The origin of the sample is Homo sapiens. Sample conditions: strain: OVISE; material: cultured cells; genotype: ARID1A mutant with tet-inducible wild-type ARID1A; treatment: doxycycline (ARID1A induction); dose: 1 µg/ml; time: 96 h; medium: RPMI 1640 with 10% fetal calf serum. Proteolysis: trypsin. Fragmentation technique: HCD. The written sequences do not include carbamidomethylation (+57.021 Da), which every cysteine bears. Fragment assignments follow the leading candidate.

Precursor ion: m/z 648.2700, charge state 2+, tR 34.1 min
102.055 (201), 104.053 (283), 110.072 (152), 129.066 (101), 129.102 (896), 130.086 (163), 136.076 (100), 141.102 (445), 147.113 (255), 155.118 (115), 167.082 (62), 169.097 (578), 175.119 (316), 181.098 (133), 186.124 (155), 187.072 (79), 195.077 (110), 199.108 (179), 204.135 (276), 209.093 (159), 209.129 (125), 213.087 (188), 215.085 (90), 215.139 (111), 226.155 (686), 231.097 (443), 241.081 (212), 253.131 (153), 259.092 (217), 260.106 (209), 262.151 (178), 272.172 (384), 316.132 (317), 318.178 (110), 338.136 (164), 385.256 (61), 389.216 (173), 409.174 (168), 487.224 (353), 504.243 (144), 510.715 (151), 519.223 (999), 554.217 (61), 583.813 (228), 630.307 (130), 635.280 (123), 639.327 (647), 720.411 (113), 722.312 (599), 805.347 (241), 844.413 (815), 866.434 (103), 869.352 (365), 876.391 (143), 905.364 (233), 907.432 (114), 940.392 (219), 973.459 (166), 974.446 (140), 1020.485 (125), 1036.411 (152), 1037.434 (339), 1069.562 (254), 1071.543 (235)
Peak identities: 102.055 (a1); 104.053 (Imm-M); 129.102 (y1-H2O); 130.086 (y1-NH3); 147.113 (y1); 186.124 (y2-H2O); 204.135 (y2); 231.097 (a2); 241.081 (b2-H2O); 259.092 (b2); 316.132 (internal PAM(ox)); 318.178 (y3); 338.136 (b3-H2O); 389.216 (y4); 409.174 (b4-H2O); 487.224 (y5-NH3); 504.243 (y5); 510.715 (y10-NH3 2+); 519.223 (y10 2+); 635.280 (y6); 722.312 (y7); 805.347 (y8-CH4SO); 869.352 (y8); 876.391 (y9-CH4SO); 940.392 (y9); 1037.434 (y10)
Call: EEPAM(ox)SMDANGK
Probability: 99%
Mods: oxidation on M5
Elemental formula: C50H82N14O22S2
Mass error: +6.6 ppm
Backbone bonds with an ion: 10 of 11
Protein match: Coatomer subunit beta' (COPB2, P35606)
Protein positions: 302-313
Order taken from the database: none